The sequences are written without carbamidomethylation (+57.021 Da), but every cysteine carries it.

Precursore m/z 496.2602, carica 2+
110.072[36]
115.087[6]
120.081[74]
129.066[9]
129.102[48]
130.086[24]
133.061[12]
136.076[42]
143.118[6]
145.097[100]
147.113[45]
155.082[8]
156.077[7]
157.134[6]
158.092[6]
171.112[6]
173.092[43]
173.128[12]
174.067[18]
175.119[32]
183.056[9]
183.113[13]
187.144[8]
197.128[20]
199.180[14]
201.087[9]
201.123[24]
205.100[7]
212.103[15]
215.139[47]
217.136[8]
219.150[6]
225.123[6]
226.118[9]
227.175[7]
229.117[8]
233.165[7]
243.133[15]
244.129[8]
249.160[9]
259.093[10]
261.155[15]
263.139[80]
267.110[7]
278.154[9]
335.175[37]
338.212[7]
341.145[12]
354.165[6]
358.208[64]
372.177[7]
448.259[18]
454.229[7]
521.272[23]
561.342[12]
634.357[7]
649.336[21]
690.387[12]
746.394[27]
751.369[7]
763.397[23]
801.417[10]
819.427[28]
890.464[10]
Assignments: y1 +K (147.113); y2 +M (278.154); y3 +G (335.175); y4 +L (448.259); y5 +L (561.342); y6 +E (690.387); y7 +E (819.427); y8 +A (890.464); b2 +TA (173.092); y1-H2O (129.102); y1-NH3 (130.086); y7-H2O (801.417); b2-H2O (155.082); a2 (145.097); EEL-H2O internal (354.165); EEL internal (372.177)
Match: TAEELLGMK (confidence 0.99)
PTMs: none | Elemental formula: C42H74N10O15S | Monoisotopic mass: 990.5056 Da | Precursor error: +0.3 ppm | Bond coverage: 8 of 8 | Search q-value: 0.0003 | Neutral mass: 990.506 Da

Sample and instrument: Organisms in this study: Spodoptera frugiperda and Trichoplusia ni. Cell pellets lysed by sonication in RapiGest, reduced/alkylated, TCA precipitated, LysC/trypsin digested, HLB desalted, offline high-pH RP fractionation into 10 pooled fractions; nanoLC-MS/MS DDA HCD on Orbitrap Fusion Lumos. The digestion used trypsin. Fragment peaks have been charge-reduced to 1+ wherever their charge could be determined.